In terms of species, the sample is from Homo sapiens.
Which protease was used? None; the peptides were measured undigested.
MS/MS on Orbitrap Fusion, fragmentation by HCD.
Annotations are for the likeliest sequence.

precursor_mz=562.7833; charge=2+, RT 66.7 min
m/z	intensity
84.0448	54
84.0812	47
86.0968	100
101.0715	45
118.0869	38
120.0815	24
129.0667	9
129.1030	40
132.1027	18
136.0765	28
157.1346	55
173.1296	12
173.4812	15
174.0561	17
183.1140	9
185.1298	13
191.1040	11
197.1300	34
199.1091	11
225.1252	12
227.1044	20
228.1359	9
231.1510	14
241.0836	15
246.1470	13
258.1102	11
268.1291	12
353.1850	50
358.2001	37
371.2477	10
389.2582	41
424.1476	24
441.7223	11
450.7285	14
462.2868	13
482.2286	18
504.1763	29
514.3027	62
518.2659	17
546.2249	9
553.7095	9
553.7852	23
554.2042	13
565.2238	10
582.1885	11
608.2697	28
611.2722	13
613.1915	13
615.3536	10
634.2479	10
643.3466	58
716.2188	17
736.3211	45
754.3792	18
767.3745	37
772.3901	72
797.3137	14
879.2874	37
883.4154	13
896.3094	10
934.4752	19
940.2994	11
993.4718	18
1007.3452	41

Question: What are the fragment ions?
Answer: 132.10 is y(1) +L | 358.20 is y(3) +PE | 514.30 is y(4) +R | 643.35 is y(5) +E | 772.39 is y(6) +E | 450.73 is y(7)^2+ +Q | 225.13 is b(2) +[-17.0265]-QL | 353.19 is b(3) +Q | 482.23 is b(4) +E | 611.27 is b(5) +E | 767.37 is b(6) +R | 993.47 is b(8) +PE | 754.38 is y(6)-18 | 883.42 is y(7)-17 | 441.72 is y(7)-18^2+ | 84.04 is a(1) | 197.13 is a(2) | 553.79 is precursor-18^2+ | 199.11 is int PE-28 | 227.10 is int PE | 258.11 is int QE | 86.10 is imm(L/I) | 101.07 is imm(Q)

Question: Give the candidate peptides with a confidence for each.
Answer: [-17.0265]-QLQEERPEL
Certainty: firm